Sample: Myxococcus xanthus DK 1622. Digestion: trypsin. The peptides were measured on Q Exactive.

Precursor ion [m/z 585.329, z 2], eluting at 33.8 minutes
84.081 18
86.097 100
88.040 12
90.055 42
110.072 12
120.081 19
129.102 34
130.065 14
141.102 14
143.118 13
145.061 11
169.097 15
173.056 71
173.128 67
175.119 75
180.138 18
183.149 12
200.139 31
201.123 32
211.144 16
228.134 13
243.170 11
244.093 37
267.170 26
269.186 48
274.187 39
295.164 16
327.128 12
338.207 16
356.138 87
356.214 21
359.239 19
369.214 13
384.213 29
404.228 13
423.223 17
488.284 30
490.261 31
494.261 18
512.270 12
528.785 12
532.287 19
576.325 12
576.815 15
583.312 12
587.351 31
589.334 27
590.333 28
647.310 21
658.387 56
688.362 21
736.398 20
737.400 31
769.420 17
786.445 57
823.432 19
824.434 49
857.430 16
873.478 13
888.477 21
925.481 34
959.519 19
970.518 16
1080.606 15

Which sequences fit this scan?
#1 LPASLVAEDVR: 99%

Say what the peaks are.
175.119: y(1), 274.187: y(2), 688.362: y(6), 888.477: y(8), 959.519: y(9), 528.785: y(10)^2+, 211.144: b(2), 369.214: b(4), 183.149: a(2), 576.325: p-H2O^2+, 576.815: p-NH3^2+, 86.097: imm(L/I), 88.040: imm(D)
Likely also present: DGATSFVSLDR, charge 2, m/z 584.29; its peaks: 173.056: b(2), 244.093: b(3), 490.261: y(4), 736.398: y(6), 823.432: y(7)